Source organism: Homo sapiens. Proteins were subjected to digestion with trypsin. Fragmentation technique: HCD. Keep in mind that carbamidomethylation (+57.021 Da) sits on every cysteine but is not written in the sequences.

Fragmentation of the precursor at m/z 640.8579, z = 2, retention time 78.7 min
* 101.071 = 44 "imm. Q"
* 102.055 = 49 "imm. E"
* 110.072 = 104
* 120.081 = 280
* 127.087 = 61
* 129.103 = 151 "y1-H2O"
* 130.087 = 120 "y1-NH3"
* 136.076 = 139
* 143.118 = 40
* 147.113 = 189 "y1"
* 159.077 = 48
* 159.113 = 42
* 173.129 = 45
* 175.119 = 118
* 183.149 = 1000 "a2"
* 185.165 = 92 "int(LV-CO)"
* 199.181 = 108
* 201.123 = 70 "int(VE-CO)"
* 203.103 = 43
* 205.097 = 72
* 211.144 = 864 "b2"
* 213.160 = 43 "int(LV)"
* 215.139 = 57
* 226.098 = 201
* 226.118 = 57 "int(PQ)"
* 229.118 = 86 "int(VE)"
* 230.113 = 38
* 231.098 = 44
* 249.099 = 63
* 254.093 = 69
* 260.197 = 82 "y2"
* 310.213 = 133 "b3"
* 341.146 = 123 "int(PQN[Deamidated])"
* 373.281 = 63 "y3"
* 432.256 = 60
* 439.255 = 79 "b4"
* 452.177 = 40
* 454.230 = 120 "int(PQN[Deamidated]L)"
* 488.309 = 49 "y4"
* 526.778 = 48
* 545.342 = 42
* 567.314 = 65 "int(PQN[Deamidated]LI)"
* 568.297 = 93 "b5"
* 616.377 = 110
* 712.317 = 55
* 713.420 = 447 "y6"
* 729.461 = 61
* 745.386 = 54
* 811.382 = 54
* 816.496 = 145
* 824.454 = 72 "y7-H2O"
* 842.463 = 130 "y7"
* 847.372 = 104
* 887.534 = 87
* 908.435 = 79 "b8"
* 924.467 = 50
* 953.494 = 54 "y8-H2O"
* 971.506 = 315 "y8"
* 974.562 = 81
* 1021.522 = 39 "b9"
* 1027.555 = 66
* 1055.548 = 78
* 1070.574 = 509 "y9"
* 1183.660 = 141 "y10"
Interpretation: PLVEEPQN[Deamidated]LIK (95%)
Modifications: deamidation on N8
Molecular formula: C58H97N13O19
Calculated mass: 1279.7024 Da
Precursor error: -0.9 ppm
Bond coverage: 9 of 10
Source protein: Albumin (ALB, P02768)
Measured neutral mass: 1279.701 Da
Residues whose order the peaks leave open: P6-Q7